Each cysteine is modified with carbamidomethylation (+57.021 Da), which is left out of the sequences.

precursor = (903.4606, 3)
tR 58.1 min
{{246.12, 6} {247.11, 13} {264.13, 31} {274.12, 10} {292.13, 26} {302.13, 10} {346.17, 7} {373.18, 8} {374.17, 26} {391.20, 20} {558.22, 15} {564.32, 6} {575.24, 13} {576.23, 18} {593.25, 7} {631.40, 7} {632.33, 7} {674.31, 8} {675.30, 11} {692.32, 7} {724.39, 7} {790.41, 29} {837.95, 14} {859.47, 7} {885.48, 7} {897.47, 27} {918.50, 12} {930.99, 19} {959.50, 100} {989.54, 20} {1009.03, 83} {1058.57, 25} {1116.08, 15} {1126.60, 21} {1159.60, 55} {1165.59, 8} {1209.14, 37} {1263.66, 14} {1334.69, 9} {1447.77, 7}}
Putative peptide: QYVSDVVGGEGAVLAHHAKPEIFER (prob. 99%)
Modifications: none; Elemental formula: C121H186N34O37; Error: -4.4 ppm; Backbone bonds with an ion: 16 of 24; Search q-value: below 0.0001; Order not fixed by the main ion series: Q1-Y2, G9-E10, G11-V13, P20-E21, I22-R25
Fragment ions:
{{246.12, 6}(?) {247.11, 13}(?) {264.13, 31}(a2) {274.12, 10}(b2-H2O) {292.13, 26}(b2) {302.13, 10}(internal-VSD) {346.17, 7}(?) {373.18, 8}(b3-H2O) {374.17, 26}(b3-NH3) {391.20, 20}(b3) {558.22, 15}(?) {564.32, 6}(y4) {575.24, 13}(b5-H2O) {576.23, 18}(b5-NH3) {593.25, 7}(b5) {631.40, 7}(?) {632.33, 7}(y10^2+) {674.31, 8}(b6-H2O) {675.30, 11}(b6-NH3) {692.32, 7}(b6) {724.39, 7}(y12^2+) {790.41, 29}(y6) {837.95, 14}(y15^2+) {859.47, 7}(?) {885.48, 7}(?) {897.47, 27}(precursor-H2O^3+) {918.50, 12}(y7) {930.99, 19}(y17^2+) {959.50, 100}(y18^2+) {989.54, 20}(y8) {1009.03, 83}(y19^2+) {1058.57, 25}(y20^2+) {1116.08, 15}(y21^2+) {1126.60, 21}(y9) {1159.60, 55}(y22^2+) {1165.59, 8}(?) {1209.14, 37}(y23^2+) {1263.66, 14}(y10) {1334.69, 9}(y11) {1447.77, 7}(y12)}

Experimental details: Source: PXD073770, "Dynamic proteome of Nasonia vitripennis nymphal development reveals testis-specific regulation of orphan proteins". The sample comes from Nasonia vitripennis. Cleavage enzyme: trypsin. The mass spectrometer used for acquisition was Q Exactive HF.